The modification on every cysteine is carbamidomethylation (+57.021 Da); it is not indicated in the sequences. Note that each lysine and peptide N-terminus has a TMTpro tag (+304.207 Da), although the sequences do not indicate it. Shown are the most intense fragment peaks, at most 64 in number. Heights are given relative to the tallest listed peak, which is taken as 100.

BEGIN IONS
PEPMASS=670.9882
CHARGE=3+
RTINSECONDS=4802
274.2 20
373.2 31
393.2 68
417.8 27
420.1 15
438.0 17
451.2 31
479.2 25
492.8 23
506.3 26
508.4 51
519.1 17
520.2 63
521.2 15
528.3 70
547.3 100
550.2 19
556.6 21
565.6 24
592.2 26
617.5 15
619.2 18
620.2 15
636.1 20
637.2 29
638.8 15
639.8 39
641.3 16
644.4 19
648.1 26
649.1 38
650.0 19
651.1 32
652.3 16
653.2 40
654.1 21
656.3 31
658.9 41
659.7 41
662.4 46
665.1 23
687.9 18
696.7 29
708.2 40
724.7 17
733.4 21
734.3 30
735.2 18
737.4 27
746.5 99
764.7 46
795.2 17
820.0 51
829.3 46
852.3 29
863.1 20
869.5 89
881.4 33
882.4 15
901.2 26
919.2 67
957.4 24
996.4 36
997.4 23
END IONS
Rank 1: N(deam)ACGSGYDFDVFVVR (prob. 0.95)
PTMs: deamidation on N1
Molecular formula: C83[13C]7H132N20[15N]2O28S
Precursor mass error: -2.5 ppm
Intensity explained: 44%
Bond coverage: 13 of 14
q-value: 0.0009
Organism: Homo sapiens
Measured neutral mass: 2009.943 Da
Residues whose order the peaks leave open: A2-C3
Peaks accounted for: y2+ 274.2 | y3+ 373.2 | y4+ 520.2 | y5+ 619.2 | y6+ 734.3 | y7+ 881.4 | y8+ 996.4 | b1+ 420.1 | b3+ 651.1 | b4+ 708.2 | b5+ 795.2 | b6+ 852.3 | b7++ 508.4 | b8++ 565.6 | b10++ 696.7 | b11++ 746.5 | b12++ 820.0 | b13++ 869.5 | b14++ 919.2 | b10-H2O++ 687.9 | b11-H2O++ 737.4 | precursor-H2O+++ 665.1 | y4+ isotope 521.2 | y6+ isotope 735.2 | y7+ isotope 882.4 | y8+ isotope 997.4

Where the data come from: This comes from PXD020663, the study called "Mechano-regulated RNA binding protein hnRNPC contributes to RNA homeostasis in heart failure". Species: Homo sapiens. Digested with trypsin. Measured on Orbitrap Fusion Lumos (CID). Fragment m/z values are accurate only to about 0.5.